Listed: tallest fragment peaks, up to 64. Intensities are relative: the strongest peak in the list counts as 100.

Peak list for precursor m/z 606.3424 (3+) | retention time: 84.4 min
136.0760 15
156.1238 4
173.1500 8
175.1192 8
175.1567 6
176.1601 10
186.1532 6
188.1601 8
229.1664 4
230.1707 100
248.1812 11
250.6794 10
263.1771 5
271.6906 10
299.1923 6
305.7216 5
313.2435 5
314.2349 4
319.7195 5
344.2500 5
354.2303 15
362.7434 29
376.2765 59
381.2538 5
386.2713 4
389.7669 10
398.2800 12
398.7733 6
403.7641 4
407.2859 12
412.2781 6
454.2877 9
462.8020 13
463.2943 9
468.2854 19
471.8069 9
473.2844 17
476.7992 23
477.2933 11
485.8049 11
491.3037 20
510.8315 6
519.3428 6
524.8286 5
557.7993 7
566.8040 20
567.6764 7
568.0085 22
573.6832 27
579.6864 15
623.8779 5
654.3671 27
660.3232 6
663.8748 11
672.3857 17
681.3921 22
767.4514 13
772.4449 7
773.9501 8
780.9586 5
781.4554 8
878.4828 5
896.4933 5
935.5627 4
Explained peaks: 376.2765 y1 +K[TMT6plex], 491.3037 y2 +D, 654.3671 y3 +Y, 767.4514 y4 +I, 896.4933 y5 +E, 386.2713 b1 +[TMT6plex]-R, 271.6906 b2++ +R, 878.4828 y5-H2O, 263.1771 b2-NH3++, 319.7195 b3-NH3++, 362.7434 b4-H3PO4++, 412.2781 b5-H3PO4++, 476.7992 b6-H3PO4++, 672.3857 b9-H3PO4++, 573.6832 p-H3PO4+++, 136.0760 imm Y, 230.1707 intact tag
Matches:
1) [TMT6plex]-RRLS[Phospho]VEIYDK[TMT6plex] | secure, 99%
Modifications: a TMT 6/10/11-plex tag on the N-terminus, phosphorylation on S4 and a TMT 6/10/11-plex tag on K10
Theoretical neutral mass: 1816.0014 Da
Matched intensity: 46%
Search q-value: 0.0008
Organism: Mus musculus
Order taken from the database: L3-V5

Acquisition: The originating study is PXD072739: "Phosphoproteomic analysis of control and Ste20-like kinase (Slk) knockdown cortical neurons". Sample species: Mus musculus. The sample: material: cultured cortical neurons; time: 14-15 days in vitro; medium: Basal Medium Eagle with B-27, FBS, glucose, L-glutamine; extract: phosphopeptide enrichment; mixed conditions: control vector (channels 126-128C) and Slk knockdown shRNA (channels 129N-131). Protease used: trypsin. Instrument: Q Exactive (fragmentation by HCD).